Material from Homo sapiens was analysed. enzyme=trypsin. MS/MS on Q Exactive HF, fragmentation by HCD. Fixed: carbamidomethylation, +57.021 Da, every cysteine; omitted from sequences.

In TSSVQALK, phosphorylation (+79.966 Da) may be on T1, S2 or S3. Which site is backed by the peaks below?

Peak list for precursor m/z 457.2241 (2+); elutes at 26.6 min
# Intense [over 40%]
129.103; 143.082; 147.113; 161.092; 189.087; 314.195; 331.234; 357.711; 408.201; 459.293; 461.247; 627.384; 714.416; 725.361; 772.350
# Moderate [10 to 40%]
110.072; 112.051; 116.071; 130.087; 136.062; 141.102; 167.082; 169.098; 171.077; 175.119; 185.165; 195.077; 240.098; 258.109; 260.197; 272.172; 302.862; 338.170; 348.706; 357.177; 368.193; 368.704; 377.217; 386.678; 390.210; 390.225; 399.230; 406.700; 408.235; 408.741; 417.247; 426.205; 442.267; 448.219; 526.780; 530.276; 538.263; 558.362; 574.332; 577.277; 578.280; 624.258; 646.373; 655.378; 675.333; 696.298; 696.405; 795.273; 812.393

Localization to S3 is in line with b2 at 189.087 and y6 at 725.361; localization to S2 is not. ion(s): b2 at 189.087, y6 at 725.361 and y7 at 812.393 | fits: S3 | does not fit: T1. Site: S3. Peptide: TSS[Phospho]VQALK.

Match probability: 0.99
Assignments: y1 = 147.113, y2 = 260.197, y3 = 331.234, y4 = 459.293, y5 = 558.362, y6 = 725.361, y7 = 812.393, y7²⁺ = 406.700, b2 = 189.087, y1-H2O = 129.103, y1-NH3 = 130.087, y4-NH3 = 442.267, y6-H3PO4 = 627.384, y6-H3PO4²⁺ = 314.195, y7-H3PO4 = 714.416, y7-H3PO4²⁺ = 357.711, b2-H2O = 171.077, b3-H3PO4 = 258.109, b4-H3PO4 = 357.177, a2 = 161.092, p-H3PO4²⁺ = 408.235, p-H2O²⁺ = 448.219